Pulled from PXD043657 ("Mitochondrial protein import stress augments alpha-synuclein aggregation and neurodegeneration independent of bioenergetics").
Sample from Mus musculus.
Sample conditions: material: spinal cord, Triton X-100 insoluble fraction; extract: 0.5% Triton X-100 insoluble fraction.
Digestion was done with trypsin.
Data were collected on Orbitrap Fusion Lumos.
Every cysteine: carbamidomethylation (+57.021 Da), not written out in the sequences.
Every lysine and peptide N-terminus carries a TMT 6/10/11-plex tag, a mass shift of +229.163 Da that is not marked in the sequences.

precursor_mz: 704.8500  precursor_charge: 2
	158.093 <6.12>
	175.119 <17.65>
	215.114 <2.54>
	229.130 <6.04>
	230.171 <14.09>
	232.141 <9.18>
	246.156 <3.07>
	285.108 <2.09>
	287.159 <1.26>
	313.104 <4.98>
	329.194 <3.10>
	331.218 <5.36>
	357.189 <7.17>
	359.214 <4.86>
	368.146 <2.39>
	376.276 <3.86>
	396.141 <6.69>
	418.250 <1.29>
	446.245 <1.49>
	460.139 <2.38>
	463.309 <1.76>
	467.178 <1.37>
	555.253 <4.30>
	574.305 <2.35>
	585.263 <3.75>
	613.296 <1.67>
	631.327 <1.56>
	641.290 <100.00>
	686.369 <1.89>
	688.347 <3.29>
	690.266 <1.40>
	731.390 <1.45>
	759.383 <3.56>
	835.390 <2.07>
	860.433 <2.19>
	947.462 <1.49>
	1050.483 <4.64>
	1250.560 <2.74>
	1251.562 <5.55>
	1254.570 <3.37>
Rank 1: ESQGGATSTEGR
Confidence: 0.99
Chemical formula: C52[13C]4H94N17[15N]O24 | Matched intensity: 33%
Peak annotations: 158.093 y(1)-NH3, 175.119 y(1), 215.114 y(2)-NH3, 230.171 cleaved tag, 232.141 y(2), 331.218 a(1), 359.214 b(1), 418.250 a(2), 446.245 b(2), 574.305 b(3), 631.327 b(4), 688.347 b(5), 731.390 a(6), 759.383 b(6), 835.390 y(9), 860.433 b(7), 947.462 b(8), 1050.483 y(11)